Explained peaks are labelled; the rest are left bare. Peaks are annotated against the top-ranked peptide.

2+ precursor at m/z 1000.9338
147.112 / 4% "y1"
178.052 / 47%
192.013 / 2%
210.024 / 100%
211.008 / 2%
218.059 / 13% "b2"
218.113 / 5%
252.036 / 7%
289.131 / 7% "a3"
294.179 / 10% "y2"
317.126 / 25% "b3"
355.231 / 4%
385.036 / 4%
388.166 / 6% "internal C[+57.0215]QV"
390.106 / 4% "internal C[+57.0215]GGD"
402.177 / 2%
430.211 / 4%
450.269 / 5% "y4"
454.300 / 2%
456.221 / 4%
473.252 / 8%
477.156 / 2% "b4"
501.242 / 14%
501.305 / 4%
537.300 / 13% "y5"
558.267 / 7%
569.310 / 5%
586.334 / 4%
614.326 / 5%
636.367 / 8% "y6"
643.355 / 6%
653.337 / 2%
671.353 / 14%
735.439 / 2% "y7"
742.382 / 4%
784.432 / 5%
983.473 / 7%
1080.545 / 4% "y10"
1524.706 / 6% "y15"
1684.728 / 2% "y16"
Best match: C[+57.0215]GVC[+57.0215]GGDNTGC[+57.0215]QVVSGVFK
Reliability: high
Alternative assignments: none
PTMs: carbamidomethylation on C1, carbamidomethylation on C4 and carbamidomethylation on C11 | Elemental formula: C80H129N25O29S3 | Calculated monoisotopic mass: 1999.8550 Da | Matched intensity: 29% | Backbone bonds with an ion: 10 of 18 | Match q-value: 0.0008 | Organism: Homo sapiens | Residues whose order the peaks leave open: C1-G2, G5-T9, G10-Q12, G16-V17

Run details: The sample was prepared from Homo sapiens. The sample: run type: pooled QC. Digest: trypsin. The measurements used Q Exactive Plus as the mass spectrometer and HCD for fragmentation.